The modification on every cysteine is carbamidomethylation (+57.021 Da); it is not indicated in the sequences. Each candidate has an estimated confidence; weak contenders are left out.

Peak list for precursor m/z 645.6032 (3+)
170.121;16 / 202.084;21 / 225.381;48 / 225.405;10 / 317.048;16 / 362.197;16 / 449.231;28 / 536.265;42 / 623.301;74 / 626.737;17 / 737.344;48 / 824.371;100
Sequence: LNGHDSDEDGASNSSSSQK (prob. 90%)
Bonds covered: 6 of 18
Taxon: Saccharomyces cerevisiae
Precursor neutral mass: 1933.788 Da
Annotated peaks:
824.37 y8
623.30 y6
737.34 y7
536.27 y5
449.23 y4
362.20 y3

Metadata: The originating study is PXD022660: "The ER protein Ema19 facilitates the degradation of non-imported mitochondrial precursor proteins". The study covers Chlamydomonas reinhardtii and Saccharomyces cerevisiae. Proteins were digested with trypsin. Data were collected on Q Exactive HF. The software merged each recognised isotope cluster into one peak at charge 1.